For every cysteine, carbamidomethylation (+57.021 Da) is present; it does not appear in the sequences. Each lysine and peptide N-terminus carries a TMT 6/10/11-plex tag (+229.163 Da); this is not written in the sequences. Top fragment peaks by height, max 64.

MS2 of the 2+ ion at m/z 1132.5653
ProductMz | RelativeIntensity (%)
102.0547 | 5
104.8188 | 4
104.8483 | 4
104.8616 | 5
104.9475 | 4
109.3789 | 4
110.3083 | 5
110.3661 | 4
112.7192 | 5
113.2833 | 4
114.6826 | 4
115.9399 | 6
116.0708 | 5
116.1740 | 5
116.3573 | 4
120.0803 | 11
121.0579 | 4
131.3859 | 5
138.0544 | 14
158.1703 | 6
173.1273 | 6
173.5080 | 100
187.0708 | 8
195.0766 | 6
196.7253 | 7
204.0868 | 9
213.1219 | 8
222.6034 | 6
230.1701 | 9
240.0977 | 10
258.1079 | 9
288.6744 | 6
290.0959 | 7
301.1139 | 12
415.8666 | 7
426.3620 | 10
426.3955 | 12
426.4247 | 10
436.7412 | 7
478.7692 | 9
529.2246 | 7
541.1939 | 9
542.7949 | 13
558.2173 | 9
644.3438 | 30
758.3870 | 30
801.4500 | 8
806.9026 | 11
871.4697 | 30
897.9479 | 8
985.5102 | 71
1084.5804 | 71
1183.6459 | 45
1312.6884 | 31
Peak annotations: 985.5102 b7 | 1084.5804 b8 | 1183.6459 b9 | 1312.6884 b10 | 871.4697 b6 | 644.3438 b4 | 758.3870 b5 | 301.1139 int EGN | 120.0803 Imm-F | 240.0977 int EQ-H2O | 230.1701 whole tag | 258.1079 int EQ | 187.0708 int GE | 102.0547 Imm-E
First choice: LGEDNINVVEGNEQFISAS (prob. 0.90)
Chemical formula: C94[13C]4H155N24[15N]O36 | Calculated mass: 2263.1171 Da | Mass error: -0.5 ppm | Matched intensity: 50% | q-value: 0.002 | Protein match: Serine protease 1 (PRSS1, P00760) | Taxon: Bos taurus | Neutral mass: 2263.116 Da | Residues whose order the peaks leave open: L1-D4, G11-S19

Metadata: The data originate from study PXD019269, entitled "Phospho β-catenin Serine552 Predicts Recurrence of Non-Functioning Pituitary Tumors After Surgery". Sample organism: Homo sapiens. The proteins underwent trypsin digestion. Spectra were acquired by HCD fragmentation; the instrument was LTQ Orbitrap.